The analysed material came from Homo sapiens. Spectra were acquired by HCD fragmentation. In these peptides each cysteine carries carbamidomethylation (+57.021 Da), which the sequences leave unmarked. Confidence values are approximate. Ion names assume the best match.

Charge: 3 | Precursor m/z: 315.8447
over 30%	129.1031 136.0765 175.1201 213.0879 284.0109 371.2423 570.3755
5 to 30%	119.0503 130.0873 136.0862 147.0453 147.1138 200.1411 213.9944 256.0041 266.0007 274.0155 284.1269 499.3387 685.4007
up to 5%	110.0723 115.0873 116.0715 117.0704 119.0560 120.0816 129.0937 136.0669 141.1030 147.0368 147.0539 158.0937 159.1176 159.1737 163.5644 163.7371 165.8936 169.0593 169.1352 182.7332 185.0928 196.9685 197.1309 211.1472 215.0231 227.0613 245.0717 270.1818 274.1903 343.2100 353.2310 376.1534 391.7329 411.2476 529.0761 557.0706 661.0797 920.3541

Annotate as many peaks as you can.
  175.1201 y1
  274.1903 y2
  371.2423 y3
  499.3387 y4
  570.3755 y5
  685.4007 y6
  343.2100 y6 2+
  391.7329 y7 2+
  376.1534 b3
  158.0937 y1-NH3
  353.2310 y3-H2O
  169.1352 int(PV-CO)
  185.0928 int(PD-CO)
  197.1309 int(PV)
  200.1411 int(AK)
  213.0879 int(PD)
  284.1269 int(PDA)
  136.0765 imm. Y

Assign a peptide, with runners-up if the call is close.
1. YPDAKPVR	0.99

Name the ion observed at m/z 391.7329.
m/z 391.7329: y7 2+, the last 7 residues (PDAKPVR), charge 2+.